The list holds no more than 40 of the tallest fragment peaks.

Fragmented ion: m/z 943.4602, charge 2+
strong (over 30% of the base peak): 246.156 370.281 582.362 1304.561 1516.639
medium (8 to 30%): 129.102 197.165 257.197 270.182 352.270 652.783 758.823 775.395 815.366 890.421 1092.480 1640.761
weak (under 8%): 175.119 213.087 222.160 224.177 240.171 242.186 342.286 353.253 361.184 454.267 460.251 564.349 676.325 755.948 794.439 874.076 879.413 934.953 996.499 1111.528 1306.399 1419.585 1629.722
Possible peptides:
- KKIPDPDSDDVSEVDAR: 99%
Formula: C78H128N22O32
Share of listed intensity explained: 91%
Protein: SWI/SNF-related matrix-associated actin-dependent regulator of chromatin subfamily A member 4 (SMARCA4, P51532)
Position in protein: 688-704
Precursor neutral mass: 1884.906 Da
Annotated peaks:
175.119 → y1
246.156 → y2
361.184 → y3
460.251 → y4
676.325 → y6
775.395 → y7
890.421 → y8
1092.480 → y10
1304.561 → y12
652.783 → y12 2+
1419.585 → y13
1516.639 → y14
758.823 → y14 2+
1629.722 → y15
815.366 → y15 2+
879.413 → y16 2+
257.197 → b2
370.281 → b3
582.362 → b5
794.439 → b7
996.499 → b9
1111.528 → b10
1640.761 → b15
240.171 → b2-NH3
352.270 → b3-H2O
353.253 → b3-NH3
564.349 → b5-H2O
342.286 → a3
934.953 → precursor-NH3 2+
213.087 → internal PD
242.186 → internal KI
454.267 → internal KIPD

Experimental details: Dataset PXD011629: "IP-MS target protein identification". Monoclonal antibodies were used to immunoprecipitate their target proteins from cell culture extracts, maize or zebrafish tissue lysates. The specific bands, identified by comparison with a negative antibody control on SDS-PAGE and Western blot, were excised and analysed by LC-MS/MS to identify the antigen. Sample conditions: material: SDS-PAGE gel band of immunoprecipitate; treatment: immunoprecipitation with monoclonal antibody; extract: antibody pull-down, in-gel digest. Protease used: trypsin. Dissociation method: HCD.